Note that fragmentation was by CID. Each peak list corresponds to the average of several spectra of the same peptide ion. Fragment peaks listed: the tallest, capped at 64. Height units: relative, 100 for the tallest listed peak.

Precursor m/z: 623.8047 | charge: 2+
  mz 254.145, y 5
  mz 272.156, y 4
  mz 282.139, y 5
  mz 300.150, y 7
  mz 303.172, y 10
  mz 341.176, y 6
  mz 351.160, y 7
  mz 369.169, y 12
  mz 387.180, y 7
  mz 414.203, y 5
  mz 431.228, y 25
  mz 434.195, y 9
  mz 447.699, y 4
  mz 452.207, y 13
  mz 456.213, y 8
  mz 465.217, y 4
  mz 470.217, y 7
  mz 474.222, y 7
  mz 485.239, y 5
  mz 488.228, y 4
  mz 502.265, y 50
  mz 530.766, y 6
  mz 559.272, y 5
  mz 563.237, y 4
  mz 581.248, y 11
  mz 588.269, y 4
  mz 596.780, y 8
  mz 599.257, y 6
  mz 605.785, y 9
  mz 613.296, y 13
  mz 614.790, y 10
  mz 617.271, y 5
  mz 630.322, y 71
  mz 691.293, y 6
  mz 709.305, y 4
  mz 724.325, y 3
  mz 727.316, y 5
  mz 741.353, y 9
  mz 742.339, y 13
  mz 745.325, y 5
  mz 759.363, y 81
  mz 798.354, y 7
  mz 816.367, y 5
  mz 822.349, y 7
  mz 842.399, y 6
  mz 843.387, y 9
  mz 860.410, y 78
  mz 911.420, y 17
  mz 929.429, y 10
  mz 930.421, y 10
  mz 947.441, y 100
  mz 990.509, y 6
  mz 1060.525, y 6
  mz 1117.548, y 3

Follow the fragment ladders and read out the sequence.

Charge 2+ and m/z 623.8047 put the neutral mass of the precursor at 1245.595 Da.

y ladder, starting at 19.018 for water plus a proton, read from the C-terminus:
y2 303.172: +284.154 = a gap that may be Q + R (this step gives no order)
y3 431.228: +128.056 = Q
y4 502.265: +71.037 = A
y5 630.322: +128.057 = Q
y6 759.363: +129.041 = E
y7 860.410: +101.047 = T
y8 947.441: +87.031 = S
y9 1060.525: +113.084 = L/I
y10 1117.548: +57.023 = G
From the end of the y ladder to the whole peptide (MH+): 129.05 = E

Take a proton (1.007) as the start and read the b series from the N-terminus:
b? 300.150: +299.143 = a gap that this step does not resolve
b? 387.180: +87.030 = S
b? 488.228: +101.048 = T
b? 617.271: +129.043 = E
b? 745.325: +128.054 = Q
b? 816.367: +71.042 = A
End of the b ladder to MH+ - H2O: 412.22 = a gap that this step does not resolve

The steps fix EGLSTEQAQ[gap 284.154], where a mass stands for residues that they leave open. Any L could be I.

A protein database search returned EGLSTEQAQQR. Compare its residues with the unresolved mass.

The gap of 284.154 is QR, calculated 284.160.
Peptide mass: 1245.595 Da (calculated).

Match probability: 99%
Marked peaks: a(3) 272.156 | b(3)-H2O 282.139 | b(3) 300.150 | y(2) 303.172 | b(4)-H2O 369.169 | b(4) 387.180 | y(3)-NH3 414.203 | y(3) 431.228 | int. QAQQ 456.213 | y(8)-H2O²⁺ 465.217 | b(5)-H2O 470.217 | y(8)²⁺ 474.222 | y(4)-NH3 485.239 | b(5) 488.228 | y(4) 502.265 | y(9)²⁺ 530.766 | y(10)²⁺ 559.272 | b(6)-H2O 599.257 | y(5)-NH3 613.296 | precursor-H2O²⁺ 614.790 | b(6) 617.271 | y(5) 630.322 | b(7)-H2O 727.316 | y(6)-H2O 741.353 | y(6)-NH3 742.339 | b(7) 745.325 | y(6) 759.363 | b(8)-H2O 798.354 | b(8) 816.367 | y(7)-H2O 842.399 | y(7)-NH3 843.387 | y(7) 860.410 | y(8)-H2O 929.429 | y(8)-NH3 930.421 | y(8) 947.441 | y(9) 1060.525 | y(10) 1117.548